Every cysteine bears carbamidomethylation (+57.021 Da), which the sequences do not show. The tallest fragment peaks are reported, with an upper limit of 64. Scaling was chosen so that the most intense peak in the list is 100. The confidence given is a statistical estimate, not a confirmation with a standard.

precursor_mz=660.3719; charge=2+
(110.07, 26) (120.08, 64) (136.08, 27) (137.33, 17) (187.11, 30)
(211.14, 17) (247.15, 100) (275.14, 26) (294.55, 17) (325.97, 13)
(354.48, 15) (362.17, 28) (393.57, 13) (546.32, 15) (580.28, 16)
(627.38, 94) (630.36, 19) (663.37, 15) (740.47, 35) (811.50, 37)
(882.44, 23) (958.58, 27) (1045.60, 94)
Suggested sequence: [+26.0157]-TFSFAIPLIER (prob. 80%)
Matched peaks: 120.08 is F immonium, 211.14 is int IP, 247.15 is a_2, 275.14 is b_2, 362.17 is b_3, 580.28 is b_5, 627.38 is y_5, 740.47 is y_6, 811.50 is y_7, 958.58 is y_8, 1045.60 is y_9

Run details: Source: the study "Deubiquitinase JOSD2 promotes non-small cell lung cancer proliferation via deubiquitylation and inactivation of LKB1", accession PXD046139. Sample from Homo sapiens. Conditions of this sample: material: cell lysate affinity pull-down. The protease here was trypsin. Run on Q Exactive Plus, fragmented with HCD.